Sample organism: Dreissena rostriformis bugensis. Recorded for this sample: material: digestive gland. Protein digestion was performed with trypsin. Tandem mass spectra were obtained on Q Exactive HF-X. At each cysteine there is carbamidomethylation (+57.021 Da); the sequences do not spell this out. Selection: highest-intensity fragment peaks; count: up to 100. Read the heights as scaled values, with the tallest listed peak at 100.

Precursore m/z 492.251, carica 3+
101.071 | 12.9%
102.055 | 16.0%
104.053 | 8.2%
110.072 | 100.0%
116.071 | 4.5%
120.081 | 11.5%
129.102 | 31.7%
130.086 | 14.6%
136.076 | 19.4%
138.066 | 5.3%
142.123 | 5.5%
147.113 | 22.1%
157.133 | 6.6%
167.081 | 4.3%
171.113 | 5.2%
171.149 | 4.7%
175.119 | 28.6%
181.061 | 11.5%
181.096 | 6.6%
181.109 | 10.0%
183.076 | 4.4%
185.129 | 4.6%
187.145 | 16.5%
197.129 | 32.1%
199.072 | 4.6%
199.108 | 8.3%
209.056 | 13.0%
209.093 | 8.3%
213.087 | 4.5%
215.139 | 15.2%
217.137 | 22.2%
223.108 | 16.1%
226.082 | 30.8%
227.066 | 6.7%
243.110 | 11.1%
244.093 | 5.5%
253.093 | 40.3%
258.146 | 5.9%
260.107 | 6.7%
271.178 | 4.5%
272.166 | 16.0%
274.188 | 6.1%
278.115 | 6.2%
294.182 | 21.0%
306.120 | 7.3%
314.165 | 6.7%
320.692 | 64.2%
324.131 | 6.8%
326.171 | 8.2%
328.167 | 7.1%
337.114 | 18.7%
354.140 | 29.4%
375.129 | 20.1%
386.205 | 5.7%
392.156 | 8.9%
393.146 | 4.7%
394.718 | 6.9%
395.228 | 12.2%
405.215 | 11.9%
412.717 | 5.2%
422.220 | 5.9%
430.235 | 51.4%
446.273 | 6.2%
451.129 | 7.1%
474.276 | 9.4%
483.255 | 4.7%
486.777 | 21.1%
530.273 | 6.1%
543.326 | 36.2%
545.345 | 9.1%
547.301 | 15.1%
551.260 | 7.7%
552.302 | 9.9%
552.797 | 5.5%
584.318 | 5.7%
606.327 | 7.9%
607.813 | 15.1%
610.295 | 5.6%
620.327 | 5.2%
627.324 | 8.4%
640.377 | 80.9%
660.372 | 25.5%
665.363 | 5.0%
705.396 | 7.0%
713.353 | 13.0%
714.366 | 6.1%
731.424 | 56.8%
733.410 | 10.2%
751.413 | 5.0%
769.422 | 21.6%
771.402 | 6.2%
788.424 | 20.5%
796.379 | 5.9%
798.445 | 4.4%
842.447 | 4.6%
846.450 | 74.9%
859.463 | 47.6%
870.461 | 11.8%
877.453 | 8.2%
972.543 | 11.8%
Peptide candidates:
  ENQMIAQDRLEK, 90%
PTMs: none; Molecular formula: C60H103N19O22S; Monoisotopic mass: 1473.7246 Da; Matched intensity: 27%; Cleavages seen: 8 of 11; Protein: Uncharacterized protein (DPMN_113168, A0A9D4KHY8); Location: 616-627; Precursor neutral mass: 1473.731 Da
Ion assignments: 430.24 y7(2+), 859.46 y7, 129.10 y1-H2O, 226.08 b2-H2O, 354.14 b3-H2O, 660.37 y5, 147.11 y1, 486.78 y8(2+), 788.42 y6, 102.06 a1, 607.81 y10-NH3(2+), 130.09 y1-NH3, 101.07 immonium Q, 972.54 y8, 552.30 y9(2+), 545.35 y4, 104.05 immonium M, 394.72 y6(2+), 227.07 b2-NH3, 771.40 y6-NH3, 258.15 y2-H2O, 386.21 y6-NH3(2+), 244.09 b2, 842.45 y7-NH3
Likely co-fragmented peptide: LTEPPTAVR [z=2] - 175.12 y1, 215.14 b2, 274.19 y2, 446.27 y4, 543.33 y5, 640.38 y6, 769.42 y7